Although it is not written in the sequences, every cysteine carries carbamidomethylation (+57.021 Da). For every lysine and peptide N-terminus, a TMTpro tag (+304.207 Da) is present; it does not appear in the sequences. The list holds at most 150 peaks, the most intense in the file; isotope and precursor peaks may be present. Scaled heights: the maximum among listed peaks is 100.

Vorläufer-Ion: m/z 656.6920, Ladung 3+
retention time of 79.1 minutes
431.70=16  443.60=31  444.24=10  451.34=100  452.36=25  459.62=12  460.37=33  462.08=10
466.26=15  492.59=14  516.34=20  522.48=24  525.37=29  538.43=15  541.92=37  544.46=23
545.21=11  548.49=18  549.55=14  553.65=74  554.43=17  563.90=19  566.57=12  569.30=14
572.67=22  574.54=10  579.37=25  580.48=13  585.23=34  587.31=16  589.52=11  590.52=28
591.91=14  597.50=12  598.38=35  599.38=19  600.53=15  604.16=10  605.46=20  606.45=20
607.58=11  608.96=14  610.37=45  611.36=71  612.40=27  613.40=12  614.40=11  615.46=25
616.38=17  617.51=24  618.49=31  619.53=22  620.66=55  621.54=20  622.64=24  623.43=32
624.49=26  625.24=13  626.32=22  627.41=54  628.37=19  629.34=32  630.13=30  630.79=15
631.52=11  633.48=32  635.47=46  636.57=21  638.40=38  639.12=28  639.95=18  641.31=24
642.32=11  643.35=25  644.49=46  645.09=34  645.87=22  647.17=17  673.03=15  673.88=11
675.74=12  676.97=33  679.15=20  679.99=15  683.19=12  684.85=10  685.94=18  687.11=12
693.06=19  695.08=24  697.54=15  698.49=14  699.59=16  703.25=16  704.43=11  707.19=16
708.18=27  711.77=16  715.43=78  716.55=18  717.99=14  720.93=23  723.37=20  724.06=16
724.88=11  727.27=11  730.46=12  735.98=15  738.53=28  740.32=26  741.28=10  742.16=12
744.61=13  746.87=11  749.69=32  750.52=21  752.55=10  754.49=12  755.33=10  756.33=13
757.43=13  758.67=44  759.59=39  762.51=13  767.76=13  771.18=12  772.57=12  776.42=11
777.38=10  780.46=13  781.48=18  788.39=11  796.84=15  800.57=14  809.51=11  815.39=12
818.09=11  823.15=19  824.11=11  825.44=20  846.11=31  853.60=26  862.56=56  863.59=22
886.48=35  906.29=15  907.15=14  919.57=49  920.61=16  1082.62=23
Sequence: VVLVFGYN[Deamidated]CCK, near certain, 99%
Elemental formula: C77[13C]14H144N16[15N]4O23S2 | Error: +1.8 ppm | Share of listed intensity explained: 25% | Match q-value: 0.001 | Species: Homo sapiens | Neutral mass: 1967.054 Da | Order not fixed by the main ion series: V1-L3, N8-C9
Assigned peaks: 451.34 is y1+ | 452.36 is y1+ iso1 | 460.37 is b6++ | 525.37 is y5++ | 541.92 is b7++ | 553.65 is y6++ | 598.38 is b3-H2O+ | 611.36 is y2+ | 612.40 is y2+ iso1 | 627.41 is y7++ | 676.97 is y8++ | 697.54 is b4-H2O+ | 715.43 is b4+ | 716.55 is b4+ iso1 | 862.56 is b5+ | 863.59 is b5+ iso1 | 886.48 is y4+ | 919.57 is b6+ | 920.61 is b6+ iso1 | 1082.62 is b7+

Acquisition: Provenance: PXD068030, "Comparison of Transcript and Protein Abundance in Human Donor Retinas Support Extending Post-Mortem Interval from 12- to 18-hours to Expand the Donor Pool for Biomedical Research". Species of origin: Homo sapiens. The sample: material: retina (macular punch inferior to fovea); mixed in multiplex: post-mortem interval 12 h and 18 h, 7 donors; fraction: high pH fraction 35% acetonitrile. Enzyme: trypsin. Data were collected with CID fragmentation on Orbitrap Eclipse. Fragments were measured at unit resolution, so match them within 0.5 m/z.